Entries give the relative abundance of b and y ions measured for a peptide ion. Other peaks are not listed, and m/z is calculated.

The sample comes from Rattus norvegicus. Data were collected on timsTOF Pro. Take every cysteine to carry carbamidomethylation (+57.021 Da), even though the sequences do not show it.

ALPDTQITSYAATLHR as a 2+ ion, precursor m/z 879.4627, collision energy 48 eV
(312.178,57)[y2] (425.262,34)[y3] (498.256,41)[b5] (526.310,49)[y4] (597.347,38)[y5]
(626.314,46)[b6] (668.384,55)[y6] (739.398,36)[b7] (831.447,33)[y7] (918.479,67)[y8]
(1019.527,72)[y9] (1132.611,100)[y10] (1161.579,22)[b11] (1260.670,17)[y11]

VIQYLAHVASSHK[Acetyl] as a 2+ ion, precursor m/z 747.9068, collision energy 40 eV
(213.160,30)[b2] (326.182,59)[y2] (341.218,100)[b3] (413.214,48)[y3] (500.246,38)[y4]
(504.282,42)[b4] (571.283,62)[y5] (617.366,38)[b5] (670.352,55)[y6] (688.403,30)[b6]
(807.411,38)[y7] (825.462,17)[b7] (878.448,62)[y8] (924.530,27)[b8] (991.532,77)[y9]
(995.567,15)[b9] (1082.599,4)[b10] (1154.595,35)[y10] (1169.631,9)[b11] (1282.654,23)[y11]
(1395.738,4)[y12]

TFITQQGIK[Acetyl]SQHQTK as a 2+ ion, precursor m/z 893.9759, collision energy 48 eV
(248.160,56)[y2] (249.123,81)[b2] (362.207,56)[b3] (376.219,41)[y3] (463.255,16)[b4]
(513.278,54)[y4] (591.314,34)[b5] (641.337,66)[y5] (719.372,100)[b6] (728.369,58)[y6]
(776.394,46)[b7] (889.478,22)[b8] (898.474,67)[y7] (1011.558,62)[y8] (1068.580,54)[y9]
(1146.615,61)[b10] (1196.638,22)[y10] (1324.697,22)[y11] (1425.745,8)[y12]

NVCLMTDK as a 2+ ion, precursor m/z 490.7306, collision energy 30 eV
(262.140,78)[y2] (363.187,100)[y3] (494.228,58)[y4] (607.312,43)[y5] (767.343,82)[y6]

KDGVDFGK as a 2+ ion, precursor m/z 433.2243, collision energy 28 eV
(244.129,100)[b2] (301.151,73)[b3] (351.203,90)[y3] (466.230,38)[y4] (515.246,42)[b5]
(565.298,100)[y5] (622.320,91)[y6] (662.314,39)[b6] (719.336,72)[b7] (737.346,79)[y7]

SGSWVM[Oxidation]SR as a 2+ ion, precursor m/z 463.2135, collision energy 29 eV
(232.093,41)[b3] (262.151,42)[y2] (409.186,100)[y3] (508.255,58)[y4] (664.276,26)[b6]
(694.334,80)[y5] (781.366,21)[y6] (838.388,34)[y7]

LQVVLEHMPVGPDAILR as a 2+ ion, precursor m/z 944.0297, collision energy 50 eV
(242.150,100)[b2] (472.324,8)[y4] (553.371,49)[b5] (684.404,50)[y6] (819.472,82)[b7]
(937.547,53)[y9] (950.513,31)[b8] (1068.587,47)[y10] (1205.646,56)[y11] (1334.688,50)[y12]
(1447.773,8)[y13]

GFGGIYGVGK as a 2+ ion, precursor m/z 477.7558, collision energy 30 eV
(204.134,34)[y2] (262.119,25)[b3] (303.203,57)[y3] (319.140,34)[b4] (360.224,32)[y4]
(523.287,61)[y5] (636.372,22)[y6] (693.393,20)[y7] (750.414,100)[y8]

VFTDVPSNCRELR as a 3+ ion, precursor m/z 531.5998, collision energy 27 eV
(247.144,64)[b2] (417.246,60)[y3] (565.790,47)[y9^2] (573.347,40)[y4] (673.828,100)[y11^2]
(747.362,47)[y12^2] (1176.547,35)[b10]

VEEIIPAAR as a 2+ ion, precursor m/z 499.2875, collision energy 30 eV
(317.193,58)[y3] (358.161,78)[b3] (414.246,100)[y4] (471.245,44)[b4] (527.330,62)[y5]
(640.414,55)[y6] (769.457,31)[y7] (898.499,62)[y8]

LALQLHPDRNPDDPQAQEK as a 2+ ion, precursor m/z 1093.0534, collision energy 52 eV
(426.271,50)[b4] (475.251,100)[y4] (676.414,33)[b6] (700.362,46)[y6] (815.389,27)[y7]
(888.494,52)[b8] (1141.512,49)[y10] (1509.693,52)[y13]

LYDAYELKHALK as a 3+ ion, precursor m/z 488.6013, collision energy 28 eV
(331.234,37)[y3] (392.182,14)[b3] (463.219,18)[b4] (468.293,12)[y4] (501.293,16)[y8^2]
(536.811,34)[y9^2] (567.285,52)[b9^2] (594.325,49)[y10^2] (596.388,26)[y5] (602.803,28)[b10^2]
(675.856,100)[y11^2] (709.472,27)[y6] (838.515,26)[y7] (1001.578,15)[y8] (1072.615,16)[y9]
(1187.642,15)[y10] (1204.600,7)[b10]

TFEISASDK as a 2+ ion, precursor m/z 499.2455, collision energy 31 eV
(249.123,24)[b2] (349.172,54)[y3] (507.241,95)[y5] (578.282,98)[b5] (620.325,100)[y6]
(749.368,49)[y7] (851.378,32)[b8] (896.436,44)[y8]